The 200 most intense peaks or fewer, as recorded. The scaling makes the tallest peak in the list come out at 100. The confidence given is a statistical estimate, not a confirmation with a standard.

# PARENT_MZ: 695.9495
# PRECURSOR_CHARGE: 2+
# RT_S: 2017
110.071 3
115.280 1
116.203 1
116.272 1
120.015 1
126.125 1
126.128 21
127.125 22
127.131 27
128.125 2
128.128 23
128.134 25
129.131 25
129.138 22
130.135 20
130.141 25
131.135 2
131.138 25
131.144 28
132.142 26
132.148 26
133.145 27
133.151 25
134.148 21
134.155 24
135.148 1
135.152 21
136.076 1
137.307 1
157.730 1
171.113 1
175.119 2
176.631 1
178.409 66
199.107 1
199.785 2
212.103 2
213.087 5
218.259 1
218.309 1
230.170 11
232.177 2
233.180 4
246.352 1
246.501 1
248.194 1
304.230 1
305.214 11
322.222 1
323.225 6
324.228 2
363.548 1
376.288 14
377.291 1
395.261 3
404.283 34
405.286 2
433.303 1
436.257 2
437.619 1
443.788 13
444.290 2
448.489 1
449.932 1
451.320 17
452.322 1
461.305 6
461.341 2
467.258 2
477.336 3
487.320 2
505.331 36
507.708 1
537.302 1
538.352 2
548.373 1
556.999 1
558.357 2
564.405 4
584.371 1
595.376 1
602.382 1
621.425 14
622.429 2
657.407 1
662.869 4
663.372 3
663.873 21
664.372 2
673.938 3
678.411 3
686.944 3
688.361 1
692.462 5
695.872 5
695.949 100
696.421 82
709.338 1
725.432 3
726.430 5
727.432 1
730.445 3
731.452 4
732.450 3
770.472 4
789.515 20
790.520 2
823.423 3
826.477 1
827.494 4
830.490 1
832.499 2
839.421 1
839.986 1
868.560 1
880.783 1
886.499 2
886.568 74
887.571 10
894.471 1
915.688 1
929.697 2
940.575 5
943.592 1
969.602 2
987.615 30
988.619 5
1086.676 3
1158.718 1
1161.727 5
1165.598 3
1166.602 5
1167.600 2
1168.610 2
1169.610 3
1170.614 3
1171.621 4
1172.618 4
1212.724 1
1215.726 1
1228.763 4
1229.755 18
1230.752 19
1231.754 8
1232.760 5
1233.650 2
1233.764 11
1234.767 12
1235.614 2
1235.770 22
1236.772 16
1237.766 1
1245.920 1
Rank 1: (tmtpro)-VTPPAGLK(tmtpro) - almost certain
Mods: a TMTpro tag on the N-terminus and a TMTpro tag on K8
Elemental formula: C52[13C]14H113N11[15N]4O16
Theoretical neutral mass: 1389.8841 Da
Precursor mass error: +0.3 ppm
Bond coverage: 7 of 7
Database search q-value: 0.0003
Observed mass: 1389.884 Da
Ions assigned:
| m/z | ion |
|---|---|
| 126.125 | reporter ion |
| 126.128 | reporter ion |
| 127.125 | reporter ion |
| 127.131 | reporter ion |
| 128.125 | reporter ion |
| 128.128 | reporter ion |
| 128.134 | reporter ion |
| 129.131 | reporter ion |
| 129.138 | reporter ion |
| 130.135 | reporter ion |
| 130.141 | reporter ion |
| 131.135 | reporter ion |
| 131.138 | reporter ion |
| 131.144 | reporter ion |
| 132.142 | reporter ion |
| 132.148 | reporter ion |
| 133.145 | reporter ion |
| 133.151 | reporter ion |
| 134.148 | reporter ion |
| 134.155 | reporter ion |
| 135.148 | reporter ion |
| 135.152 | reporter ion |
| 171.113 | int. GL |
| 199.107 | int. TP |
| 305.214 | intact tag |
| 376.288 | a_1 |
| 377.291 | a_1 13C |
| 395.261 | y_5(2+) |
| 404.283 | b_1 |
| 405.286 | b_1 13C |
| 436.257 | int. PPAGL |
| 443.788 | y_6(2+) |
| 444.290 | y_6(2+) 13C |
| 451.320 | y_1 |
| 452.322 | y_1 13C |
| 477.336 | a_2 |
| 487.320 | b_2-H2O |
| 505.331 | b_2 |
| 564.405 | y_2 |
| 584.371 | b_3-H2O |
| 602.382 | b_3 |
| 621.425 | y_3 |
| 622.429 | y_3 13C |
| 686.944 | p-H2O(2+) |
| 692.462 | y_4 |
| 695.949 | p(2+) |
| 770.472 | b_5 |
| 789.515 | y_5 |
| 790.520 | y_5 13C |
| 827.494 | b_6 |
| 886.568 | y_6 |
| 887.571 | y_6 13C |
| 940.575 | b_7 |
| 969.602 | y_7-H2O |
| 987.615 | y_7 |
| 988.619 | y_7 13C |

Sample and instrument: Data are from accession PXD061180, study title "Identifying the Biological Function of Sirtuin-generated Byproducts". Sample species: Homo sapiens. Conditions of this sample: strain: HCT116; material: cell lysate; extract: soluble fraction after 48-58 °C heat gradient; multiplexed treatments: water control, O-acetyl-ADP-ribose, ADP-ribose, nicotinamide, NAD, AMP (1 mM each). The enzyme used for digestion was trypsin. Spectra were acquired by HCD fragmentation; the instrument was Orbitrap Fusion Lumos.